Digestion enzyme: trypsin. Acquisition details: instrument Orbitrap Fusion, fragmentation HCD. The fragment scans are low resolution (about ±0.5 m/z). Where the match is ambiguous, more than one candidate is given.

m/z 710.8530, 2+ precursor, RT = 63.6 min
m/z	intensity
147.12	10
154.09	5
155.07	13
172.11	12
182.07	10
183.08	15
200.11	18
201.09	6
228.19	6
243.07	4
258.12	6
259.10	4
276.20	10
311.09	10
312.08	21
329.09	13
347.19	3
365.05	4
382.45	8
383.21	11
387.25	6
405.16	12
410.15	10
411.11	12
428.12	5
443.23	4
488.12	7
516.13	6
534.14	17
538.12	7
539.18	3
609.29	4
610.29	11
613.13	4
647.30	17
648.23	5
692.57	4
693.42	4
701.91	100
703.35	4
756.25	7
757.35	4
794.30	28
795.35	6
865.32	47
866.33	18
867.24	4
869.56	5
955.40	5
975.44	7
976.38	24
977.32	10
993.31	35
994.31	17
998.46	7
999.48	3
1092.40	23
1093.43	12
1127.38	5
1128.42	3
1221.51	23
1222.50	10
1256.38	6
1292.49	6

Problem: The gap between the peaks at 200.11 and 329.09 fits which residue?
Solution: The match is glutamate (E): gap 128.98, residue mass 129.04.

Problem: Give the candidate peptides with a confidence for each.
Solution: QAEVQAFLEEEK [99%]

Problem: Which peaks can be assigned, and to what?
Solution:
147.12,y1
276.20,y2
405.16,y3
534.14,y4
647.30,y5
794.30,y6
865.32,y7
993.31,y8
1092.40,y9
1221.51,y10
1292.49,y11
200.11,b2
329.09,b3
428.12,b4
258.12,y2-18
516.13,y4-18
975.44,y8-18
976.38,y8-17
488.12,y8-18(2+)
182.07,b2-18
183.08,b2-17
311.09,b3-18
312.08,b3-17
410.15,b4-18
411.11,b4-17
538.12,b5-18
609.29,b6-18
610.29,b6-17
756.25,b7-18
998.46,b9-18
1127.38,b10-18
172.11,a2
701.91,precursor-18(2+)
648.23,y5 13C
795.35,y6 13C
866.33,y7 13C
977.32,y8-17 13C
994.31,y8 13C
1093.43,y9 13C
1222.50,y10 13C

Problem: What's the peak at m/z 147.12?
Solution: The ion at m/z 147.12 is y1, corresponding to the last residue (K), charge 1+.

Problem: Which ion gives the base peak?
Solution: The ion observed at m/z 701.91 is precursor-18(2+). It represents the whole peptide after loss of water.